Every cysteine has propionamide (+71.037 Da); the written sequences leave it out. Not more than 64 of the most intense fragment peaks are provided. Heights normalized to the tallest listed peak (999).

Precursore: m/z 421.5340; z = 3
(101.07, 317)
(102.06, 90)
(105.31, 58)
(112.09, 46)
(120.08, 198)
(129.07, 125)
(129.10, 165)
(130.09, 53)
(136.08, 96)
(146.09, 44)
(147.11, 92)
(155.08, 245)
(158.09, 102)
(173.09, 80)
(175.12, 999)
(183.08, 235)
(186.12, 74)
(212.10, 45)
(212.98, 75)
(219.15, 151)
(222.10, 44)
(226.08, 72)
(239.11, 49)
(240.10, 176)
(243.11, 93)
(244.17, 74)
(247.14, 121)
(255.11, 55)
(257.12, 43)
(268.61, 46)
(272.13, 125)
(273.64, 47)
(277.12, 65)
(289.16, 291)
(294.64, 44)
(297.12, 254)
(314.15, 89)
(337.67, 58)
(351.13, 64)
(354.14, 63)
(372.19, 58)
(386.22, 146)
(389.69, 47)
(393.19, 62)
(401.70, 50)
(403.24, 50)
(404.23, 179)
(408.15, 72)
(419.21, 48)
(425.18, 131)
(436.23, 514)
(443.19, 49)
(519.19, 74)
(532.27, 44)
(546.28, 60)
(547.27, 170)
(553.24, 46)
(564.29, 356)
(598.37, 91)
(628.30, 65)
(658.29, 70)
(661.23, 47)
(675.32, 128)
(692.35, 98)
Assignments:
101.07,immonium Q
102.06,a1
112.09,immonium R-17
120.08,immonium F
158.09,y1-17
173.09,a2
175.12,y1
183.08,b2-18
243.11,int. NQ
257.12,int. QQ
272.13,y2-17
289.16,y2
297.12,b3-18
314.15,int. ANQ
419.21,y3-17
425.18,b4-18
436.23,y3
443.19,b4
546.28,y4-18
547.27,y4-17
553.24,b5-18
564.29,y4
675.32,y5-17
692.35,y5
Match: EANQQQQFNR (very high)
Modified residues: none; Elemental formula: C51H79N19O19; Error: +0.2 ppm; Bonds covered: 6 of 9; From protein: Spectrin alpha chain, non-erythrocytic 1 (SPTAN1, A0A3Q1N827); Position in protein: 676-685; Organism: Bos taurus; Residues whose order the peaks leave open: E1-Q4

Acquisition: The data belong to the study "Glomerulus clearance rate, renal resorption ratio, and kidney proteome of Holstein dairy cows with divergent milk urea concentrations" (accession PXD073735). The biological material was derived from Bos taurus. Experimental condition: strain: German Holstein; material: kidney cortex and medulla; medium: total mixed ration, 15% crude protein. Protease used: trypsin. The mass spectrometer was Q Exactive HF.